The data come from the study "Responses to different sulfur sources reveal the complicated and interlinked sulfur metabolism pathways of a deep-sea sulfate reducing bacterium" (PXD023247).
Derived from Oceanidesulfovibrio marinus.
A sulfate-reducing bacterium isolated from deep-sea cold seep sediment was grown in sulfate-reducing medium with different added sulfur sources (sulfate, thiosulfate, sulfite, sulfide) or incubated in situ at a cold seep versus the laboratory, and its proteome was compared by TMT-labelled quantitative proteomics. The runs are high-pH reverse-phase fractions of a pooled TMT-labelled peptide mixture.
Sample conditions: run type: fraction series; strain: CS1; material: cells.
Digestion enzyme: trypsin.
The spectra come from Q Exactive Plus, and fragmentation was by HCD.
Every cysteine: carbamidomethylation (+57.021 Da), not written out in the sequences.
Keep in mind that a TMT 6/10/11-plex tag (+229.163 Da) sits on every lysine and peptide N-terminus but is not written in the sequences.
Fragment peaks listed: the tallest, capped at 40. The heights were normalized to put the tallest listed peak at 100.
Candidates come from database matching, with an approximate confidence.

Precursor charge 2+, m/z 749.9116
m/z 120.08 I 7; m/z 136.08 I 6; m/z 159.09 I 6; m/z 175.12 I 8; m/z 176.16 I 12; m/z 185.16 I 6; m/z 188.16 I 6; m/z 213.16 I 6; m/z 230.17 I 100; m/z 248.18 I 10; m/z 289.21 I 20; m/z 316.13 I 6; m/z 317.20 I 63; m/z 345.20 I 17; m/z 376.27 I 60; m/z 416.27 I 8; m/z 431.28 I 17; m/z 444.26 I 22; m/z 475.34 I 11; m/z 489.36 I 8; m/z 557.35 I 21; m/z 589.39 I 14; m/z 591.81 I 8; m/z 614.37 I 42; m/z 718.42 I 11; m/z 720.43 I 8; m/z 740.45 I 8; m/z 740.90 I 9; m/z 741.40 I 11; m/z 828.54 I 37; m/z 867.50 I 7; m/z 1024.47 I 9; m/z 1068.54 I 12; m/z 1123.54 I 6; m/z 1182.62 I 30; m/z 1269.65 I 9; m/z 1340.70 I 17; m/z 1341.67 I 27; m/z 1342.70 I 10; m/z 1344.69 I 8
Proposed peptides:
1. SPW[Dioxidation]FMNVK (prob. 90%)
Elemental formula: C64[13C]8H109N13[15N]2O17S | Share of listed intensity explained: 54% | Precursor neutral mass: 1497.809 Da | Stretches of unproven order: P2-W3
Labelled peaks: {"120.08": "F immonium", "159.09": "W immonium", "230.17": "cleaved tag", "289.21": "a1+", "317.20": "b1+", "376.27": "y1+", "475.34": "y2+", "589.39": "y3+", "591.81": "y7++", "720.43": "y4+", "740.90": "precursor-H2O++", "741.40": "precursor-NH3++", "867.50": "y5+", "1024.47": "b6+", "1068.54": "y6-NH3+", "1123.54": "b7+", "1182.62": "y7+"}